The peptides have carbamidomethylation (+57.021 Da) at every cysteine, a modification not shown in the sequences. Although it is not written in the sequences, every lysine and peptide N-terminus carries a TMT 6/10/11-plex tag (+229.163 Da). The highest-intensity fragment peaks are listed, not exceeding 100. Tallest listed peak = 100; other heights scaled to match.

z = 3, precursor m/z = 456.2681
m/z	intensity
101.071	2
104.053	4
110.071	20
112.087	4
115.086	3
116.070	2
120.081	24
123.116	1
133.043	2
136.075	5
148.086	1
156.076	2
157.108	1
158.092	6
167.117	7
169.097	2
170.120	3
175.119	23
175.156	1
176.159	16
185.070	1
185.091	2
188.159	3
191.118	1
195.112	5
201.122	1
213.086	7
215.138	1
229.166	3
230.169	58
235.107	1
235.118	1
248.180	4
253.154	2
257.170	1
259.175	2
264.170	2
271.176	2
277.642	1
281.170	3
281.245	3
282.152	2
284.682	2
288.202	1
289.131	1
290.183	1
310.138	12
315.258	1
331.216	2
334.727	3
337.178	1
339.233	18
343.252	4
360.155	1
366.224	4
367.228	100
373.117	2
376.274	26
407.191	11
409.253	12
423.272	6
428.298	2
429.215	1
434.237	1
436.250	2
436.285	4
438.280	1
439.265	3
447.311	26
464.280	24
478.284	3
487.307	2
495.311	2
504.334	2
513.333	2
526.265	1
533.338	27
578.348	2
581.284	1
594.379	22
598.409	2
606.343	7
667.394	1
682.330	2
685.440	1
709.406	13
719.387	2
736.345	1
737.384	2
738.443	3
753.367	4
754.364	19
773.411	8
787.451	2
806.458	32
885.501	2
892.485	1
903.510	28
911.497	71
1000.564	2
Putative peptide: HPPPDFAK
Confidence: 99%
Could also be: none in contention
Mods: only the fixed ones; Chemical formula: C59[13C]8H101N13[15N]2O15; Calculated mass: 1365.7811 Da; Precursor mass error: +1.0 ppm; Matched intensity: 62%; Bonds covered: 7 of 7; Precursor neutral mass: 1365.782 Da
Fragment assignments: imm. H = 110.071; imm. F = 120.081; internal-PP-CO = 167.117; internal-PD-CO = 185.091; internal-PP = 195.112; internal-PD = 213.086; cleaved tag = 230.169; b3++ = 281.170; internal-PPD = 310.138; a1+ = 339.233; internal-PDF = 360.155; b1+ = 367.228; y1+ = 376.274; internal-PPPD = 407.191; a2+ = 436.285; y2+ = 447.311; b2+ = 464.280; a3+ = 533.338; y3+ = 594.379; y4+ = 709.406; b5+ = 773.411; y5+ = 806.458; y6-H2O+ = 885.501; y6+ = 903.510; y7+ = 1000.564

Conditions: Sampled organism(s): Nematostella vectensis. Experimental condition: material: decellularized mesoglea (extracellular matrix). Proteins were subjected to digestion with trypsin. Measurements were performed with Q Exactive as the instrument.